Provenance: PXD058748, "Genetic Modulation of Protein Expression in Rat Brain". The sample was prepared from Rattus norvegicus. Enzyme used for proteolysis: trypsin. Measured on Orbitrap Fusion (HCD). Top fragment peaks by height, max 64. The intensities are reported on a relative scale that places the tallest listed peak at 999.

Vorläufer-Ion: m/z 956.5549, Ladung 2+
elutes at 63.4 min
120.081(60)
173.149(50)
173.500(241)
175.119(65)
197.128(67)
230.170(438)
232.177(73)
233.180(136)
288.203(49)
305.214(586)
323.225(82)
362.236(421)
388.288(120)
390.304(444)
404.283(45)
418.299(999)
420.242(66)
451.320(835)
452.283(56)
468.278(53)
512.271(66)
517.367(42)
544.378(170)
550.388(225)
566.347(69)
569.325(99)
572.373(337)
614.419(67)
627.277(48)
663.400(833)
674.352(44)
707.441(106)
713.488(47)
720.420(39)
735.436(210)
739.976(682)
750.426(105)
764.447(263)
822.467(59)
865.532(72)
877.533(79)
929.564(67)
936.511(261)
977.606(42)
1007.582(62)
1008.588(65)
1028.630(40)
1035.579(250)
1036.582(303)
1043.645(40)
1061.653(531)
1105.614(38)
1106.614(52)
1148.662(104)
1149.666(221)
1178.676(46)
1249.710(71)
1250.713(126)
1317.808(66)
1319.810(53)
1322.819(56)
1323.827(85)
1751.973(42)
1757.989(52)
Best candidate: (+304.21)-GPLYSNVLTPDK(+304.21) (prob. 0.99)
Modified residues: a TMTpro tag on the N-terminus and a TMTpro tag on K12; Molecular formula: C75[13C]14H144N16[15N]4O25; Monoisotopic mass: 1911.0963 Da; Explained intensity: 46%; Bond coverage: 10 of 11; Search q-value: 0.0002; Protein: C2 calcium-dependent domain containing 4C (C2cd4c, A0ABK0LDH7); Position in protein: 35-46
What each peak is:
ion	m/z
y1	451.32
y3	663.40
intact tag	305.21
b1	362.24
b3	572.37
b7 iso1	1036.58
y4	764.45
b6	936.51
b7	1035.58
b4	735.44
a3	544.38
a4	707.44
b8	1148.66
y5	877.53
b9	1249.71
y2	566.35
a7 iso1	1008.59
a7	1007.58
b5	822.47
PLYSNV internal	674.35